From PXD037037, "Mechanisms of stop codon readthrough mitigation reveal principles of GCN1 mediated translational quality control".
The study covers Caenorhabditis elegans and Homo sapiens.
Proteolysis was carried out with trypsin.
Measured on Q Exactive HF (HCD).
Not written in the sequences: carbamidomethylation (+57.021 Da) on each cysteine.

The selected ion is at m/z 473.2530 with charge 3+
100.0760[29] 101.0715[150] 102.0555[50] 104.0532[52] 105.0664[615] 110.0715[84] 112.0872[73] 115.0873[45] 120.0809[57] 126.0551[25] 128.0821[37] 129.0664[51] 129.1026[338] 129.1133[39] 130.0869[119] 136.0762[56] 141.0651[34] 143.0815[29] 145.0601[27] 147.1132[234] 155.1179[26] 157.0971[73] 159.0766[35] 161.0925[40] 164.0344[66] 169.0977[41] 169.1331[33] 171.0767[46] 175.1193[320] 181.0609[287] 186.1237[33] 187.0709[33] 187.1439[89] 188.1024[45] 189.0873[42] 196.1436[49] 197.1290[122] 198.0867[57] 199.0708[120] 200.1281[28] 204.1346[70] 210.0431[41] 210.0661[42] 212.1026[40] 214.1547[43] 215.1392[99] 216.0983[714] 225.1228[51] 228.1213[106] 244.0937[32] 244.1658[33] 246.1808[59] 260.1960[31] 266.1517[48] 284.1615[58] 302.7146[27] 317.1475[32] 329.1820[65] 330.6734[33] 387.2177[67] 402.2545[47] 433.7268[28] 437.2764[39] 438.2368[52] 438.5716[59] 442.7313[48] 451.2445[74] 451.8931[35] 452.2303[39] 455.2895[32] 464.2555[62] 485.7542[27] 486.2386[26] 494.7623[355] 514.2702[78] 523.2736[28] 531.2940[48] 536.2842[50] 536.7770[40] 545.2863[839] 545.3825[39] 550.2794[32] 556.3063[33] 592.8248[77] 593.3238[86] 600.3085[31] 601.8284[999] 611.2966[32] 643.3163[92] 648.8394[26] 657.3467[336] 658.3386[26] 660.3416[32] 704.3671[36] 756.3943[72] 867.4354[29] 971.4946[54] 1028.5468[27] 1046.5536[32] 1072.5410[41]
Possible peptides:
1) SQLTSQLEEARR	0.99
Modified residues: none
Elemental formula: C57H100N20O22
Theoretical neutral mass: 1416.7321 Da
Matched intensity: 59%
Cleavages seen: 9 of 11
Protein's organism: Caenorhabditis elegans
Order taken from the database: S1-Q2, A10-R11
Peaks accounted for:
101.0715	immonium Q
102.0555	immonium E
112.0872	immonium R-NH3
129.1133	immonium R
161.0925	internal TS-CO
171.0767	internal TS-H2O
175.1193	y1
187.1439	internal LT-CO
188.1024	a2
189.0873	internal TS
197.1290	internal LT-H2O
198.0867	b2-H2O
199.0708	b2-NH3
215.1392	internal LT
216.0983	b2
266.1517	y4²⁺
317.1475	internal TSQ
329.1820	b3
330.6734	y5²⁺
387.2177	y6²⁺
402.2545	y3
442.7313	y7-NH3²⁺
451.2445	y7²⁺
485.7542	y8-H2O²⁺
494.7623	y8²⁺
514.2702	y4-NH3
531.2940	y4
536.2842	y9-H2O²⁺
536.7770	y9-NH3²⁺
545.2863	y9²⁺
592.8248	y10-H2O²⁺
593.3238	y10-H2O²⁺+i
601.8284	y10²⁺
643.3163	y5-NH3
657.3467	y11-NH3²⁺
660.3416	y5
756.3943	y6-NH3
971.4946	y8-NH3
1072.5410	y9-NH3